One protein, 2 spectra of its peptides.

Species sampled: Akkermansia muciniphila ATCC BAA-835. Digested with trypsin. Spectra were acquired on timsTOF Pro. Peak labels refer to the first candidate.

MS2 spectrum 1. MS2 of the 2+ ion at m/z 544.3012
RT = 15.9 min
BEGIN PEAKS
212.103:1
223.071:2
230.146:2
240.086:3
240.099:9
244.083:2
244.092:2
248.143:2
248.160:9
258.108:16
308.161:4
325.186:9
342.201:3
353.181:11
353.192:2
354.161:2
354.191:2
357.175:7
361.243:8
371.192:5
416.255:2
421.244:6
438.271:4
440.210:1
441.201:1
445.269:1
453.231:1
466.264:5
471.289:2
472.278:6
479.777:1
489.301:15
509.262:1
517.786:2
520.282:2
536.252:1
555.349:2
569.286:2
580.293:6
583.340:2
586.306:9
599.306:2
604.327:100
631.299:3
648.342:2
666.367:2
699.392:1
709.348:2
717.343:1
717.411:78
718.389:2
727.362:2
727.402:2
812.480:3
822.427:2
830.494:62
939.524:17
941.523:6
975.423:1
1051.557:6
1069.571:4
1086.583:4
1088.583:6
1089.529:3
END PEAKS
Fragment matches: {"248.160": "y_2", "361.243": "y_3", "489.301": "y_4", "604.327": "y_5", "717.411": "y_6", "830.494": "y_7", "479.777": "y_8++", "258.108": "b_2", "371.192": "b_3", "599.306": "b_5", "727.362": "b_6", "230.146": "y_2-H2O", "471.289": "y_4-H2O", "472.278": "y_4-NH3", "812.480": "y_7-H2O", "941.523": "y_8-NH3", "240.099": "b_2-H2O", "353.181": "b_3-H2O", "354.161": "b_3-NH3", "466.264": "b_4-H2O", "709.348": "b_6-H2O", "822.427": "b_7-H2O", "244.092": "DQ internal", "342.201": "LID internal", "357.175": "IDQ internal"}
Top hit: EQLIDQLTK
Assignment confidence: 0.99

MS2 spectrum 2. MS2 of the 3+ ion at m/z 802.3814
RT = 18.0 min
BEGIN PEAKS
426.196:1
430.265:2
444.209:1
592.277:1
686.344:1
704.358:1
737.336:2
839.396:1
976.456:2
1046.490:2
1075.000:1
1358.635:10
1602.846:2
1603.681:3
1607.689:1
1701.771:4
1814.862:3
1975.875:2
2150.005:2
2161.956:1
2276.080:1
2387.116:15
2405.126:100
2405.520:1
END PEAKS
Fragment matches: {"430.265": "y_4", "839.396": "y_7", "976.456": "y_8", "1358.635": "y_12", "737.336": "y_13++", "1701.771": "y_15", "1814.862": "y_16", "2276.080": "y_20", "444.209": "b_4", "704.358": "b_6", "1975.875": "b_17", "2161.956": "b_19", "426.196": "b_4-H2O", "686.344": "b_6-H2O", "2405.126": "precursor"}
Top hit: EKGEFIEVDPADVHYMDVSPK
Assignment confidence: 0.99

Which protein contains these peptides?
DNA-directed RNA polymerase subunit beta (rpoB, B2UQY2).

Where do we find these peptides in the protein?
EKGEFIEVDPADVHYMDVSPK (572-592), EQLIDQLTK (916-924).

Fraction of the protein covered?
The covered part amounts to 30 of 1312 residues (2%).